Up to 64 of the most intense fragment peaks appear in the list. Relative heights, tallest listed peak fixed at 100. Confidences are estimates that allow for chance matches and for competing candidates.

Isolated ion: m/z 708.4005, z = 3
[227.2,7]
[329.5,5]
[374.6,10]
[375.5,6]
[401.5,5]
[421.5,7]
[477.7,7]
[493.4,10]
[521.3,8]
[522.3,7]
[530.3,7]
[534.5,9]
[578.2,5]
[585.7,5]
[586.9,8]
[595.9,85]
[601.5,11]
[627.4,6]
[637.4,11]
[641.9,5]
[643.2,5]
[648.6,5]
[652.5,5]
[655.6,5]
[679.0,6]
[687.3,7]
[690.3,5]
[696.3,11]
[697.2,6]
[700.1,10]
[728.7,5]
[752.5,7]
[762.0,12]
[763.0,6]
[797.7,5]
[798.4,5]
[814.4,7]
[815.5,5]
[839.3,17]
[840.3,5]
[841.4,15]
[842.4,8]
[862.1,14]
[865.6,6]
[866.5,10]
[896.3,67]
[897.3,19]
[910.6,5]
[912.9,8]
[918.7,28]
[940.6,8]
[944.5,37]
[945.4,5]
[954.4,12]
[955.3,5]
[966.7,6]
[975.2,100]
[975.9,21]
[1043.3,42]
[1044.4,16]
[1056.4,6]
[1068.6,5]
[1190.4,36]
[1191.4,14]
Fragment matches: {"y4": 530.3, "y5 +A": 601.5, "y7 +NV": 814.4, "y9 +NQ": 1056.4, "y11²⁺ +LI": 641.9, "b7": 841.4, "b8 +L": 954.4, "b8²⁺": 477.7, "b9²⁺ +I": 534.5, "b11²⁺ +NQ": 655.6, "b13²⁺ +NV": 762.0, "b15²⁺ +AE": 862.1, "b16²⁺ +L": 918.7, "b17²⁺ +I": 975.2, "b7 13C": 842.4, "b8 13C": 955.3}
Best hit: RDDIDIILINQNVAELIR (99%)
Mods: none | Molecular formula: C92H159N27O30 | Calculated mass: 2122.1746 Da | Precursor error: +2.4 ppm | Intensity explained: 29% | Precursor neutral mass: 2122.180 Da | Order not fixed by the main ion series: R1-I7, N10-Q11, N12-V13

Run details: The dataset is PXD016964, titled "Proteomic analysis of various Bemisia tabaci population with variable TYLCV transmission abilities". Biological source: Bemisia tabaci. Whole-body proteomes of nine laboratory-reared whitefly populations from two cryptic species (MEAM1 and MED) differing in their ability to transmit Tomato yellow leaf curl virus were compared. The aim was to find insect and bacterial symbiont proteins associated with efficient virus transmission, with three biological and three technical replicates per population. Conditions of this sample: material: whole adult insects; medium: cotton seedlings. The protease here was trypsin. Measurements were performed with LTQ Orbitrap Velos as the instrument. Expect fragment mass errors of up to 0.5 m/z.